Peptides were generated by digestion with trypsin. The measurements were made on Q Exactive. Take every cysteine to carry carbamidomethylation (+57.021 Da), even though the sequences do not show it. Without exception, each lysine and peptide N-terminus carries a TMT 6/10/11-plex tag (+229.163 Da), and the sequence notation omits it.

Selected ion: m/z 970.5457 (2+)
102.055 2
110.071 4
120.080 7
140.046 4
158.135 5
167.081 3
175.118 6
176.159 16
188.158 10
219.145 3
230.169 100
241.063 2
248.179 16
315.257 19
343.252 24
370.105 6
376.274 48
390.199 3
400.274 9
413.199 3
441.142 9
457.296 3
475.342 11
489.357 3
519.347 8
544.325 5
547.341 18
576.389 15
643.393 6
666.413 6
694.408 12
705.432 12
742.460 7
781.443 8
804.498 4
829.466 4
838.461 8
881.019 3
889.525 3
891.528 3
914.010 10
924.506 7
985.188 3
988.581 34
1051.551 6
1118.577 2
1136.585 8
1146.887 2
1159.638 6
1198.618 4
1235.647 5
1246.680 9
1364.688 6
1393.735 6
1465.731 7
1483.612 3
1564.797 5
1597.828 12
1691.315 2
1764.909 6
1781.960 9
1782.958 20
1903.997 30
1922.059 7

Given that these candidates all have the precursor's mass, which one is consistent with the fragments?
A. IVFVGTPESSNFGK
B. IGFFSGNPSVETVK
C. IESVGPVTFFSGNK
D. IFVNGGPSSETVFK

Which one? B, IGFFSGNPSVETVK. Matched ions (b and y): 8 for A, 22 for B, 8 for C and 4 for D.

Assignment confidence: 99%
Annotation: 102.055 E immonium, 120.080 F immonium, 230.169 cleaved tag, 315.257 a1, 343.252 b1, 376.274 y1, 400.274 b2, 413.199 int(PSVE), 475.342 y2, 519.347 a3, 547.341 b3, 576.389 y3, 666.413 a4, 694.408 b4, 705.432 y4, 781.443 b5, 804.498 y5, 838.461 b6, 891.528 y6, 988.581 y7, 1118.577 b9-H2O, 1136.585 b9, 1159.638 y9, 1235.647 b10, 1246.680 y10, 1364.688 b11, 1393.735 y11, 1465.731 b12, 1564.797 b13, 1597.828 y13